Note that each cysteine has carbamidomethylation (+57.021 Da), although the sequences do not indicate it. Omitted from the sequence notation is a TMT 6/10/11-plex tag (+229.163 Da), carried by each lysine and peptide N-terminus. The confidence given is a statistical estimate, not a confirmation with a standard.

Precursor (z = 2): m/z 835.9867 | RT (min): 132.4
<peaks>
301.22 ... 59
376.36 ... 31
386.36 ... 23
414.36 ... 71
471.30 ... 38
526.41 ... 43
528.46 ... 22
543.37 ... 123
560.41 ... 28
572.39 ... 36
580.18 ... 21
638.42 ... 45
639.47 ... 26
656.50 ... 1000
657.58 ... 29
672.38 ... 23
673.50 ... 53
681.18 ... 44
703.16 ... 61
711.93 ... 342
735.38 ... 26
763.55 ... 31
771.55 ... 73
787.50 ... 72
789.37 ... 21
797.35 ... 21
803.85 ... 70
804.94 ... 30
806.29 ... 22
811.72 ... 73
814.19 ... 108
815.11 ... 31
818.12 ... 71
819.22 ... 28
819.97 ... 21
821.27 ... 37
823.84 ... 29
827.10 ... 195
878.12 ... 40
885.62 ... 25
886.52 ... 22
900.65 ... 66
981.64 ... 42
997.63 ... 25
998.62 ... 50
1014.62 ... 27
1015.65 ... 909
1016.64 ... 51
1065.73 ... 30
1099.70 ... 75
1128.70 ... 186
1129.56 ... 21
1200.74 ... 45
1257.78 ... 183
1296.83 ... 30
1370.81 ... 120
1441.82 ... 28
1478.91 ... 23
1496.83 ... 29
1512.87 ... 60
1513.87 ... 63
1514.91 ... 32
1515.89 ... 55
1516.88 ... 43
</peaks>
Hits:
1) ALGTTNIDLPASLR [99%]
Formula: C70[13C]4H128N19[15N]O23 | Precursor error: +1.4 ppm | Protein match: Arginine/serine-rich protein 1 (RSRP1, Q9BUV0) | Protein's organism: Homo sapiens | Neutral mass: 1669.959 Da
Fragment ions:
543.37 → y5
656.50 → y6
771.55 → y7
1099.70 → y10
1200.74 → y11
1257.78 → y12
1370.81 → y13
301.22 → b1
414.36 → b2
471.30 → b3
572.39 → b4
673.50 → b5
787.50 → b6
900.65 → b7
1015.65 → b8
1128.70 → b9
1296.83 → b11
1496.83 → b13
526.41 → y5-NH3
638.42 → y6-H2O
981.64 → y9-NH3
997.63 → b8-H2O
1478.91 → b13-H2O
827.10 → p-H2O²⁺
657.58 → y6 iso1
1016.64 → b8 iso1
1129.56 → b9 iso1

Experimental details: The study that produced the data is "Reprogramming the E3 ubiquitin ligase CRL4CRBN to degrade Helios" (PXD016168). Sample source (organism): Homo sapiens. Recorded for this sample: run type: fraction series; strain: Jurkat; material: cells; health: T-cell acute lymphoblastic leukemia cell line; time: 4 hours; tmt channels: vehicle (DMSO) x3, ALV1 1 µM, ALV2 1 µM; fraction: 11. Peptides were generated by digestion with trypsin. The mass spectrometer used was Orbitrap Fusion Lumos, with CID as the fragmentation method. Fragment tolerance: 0.5 m/z.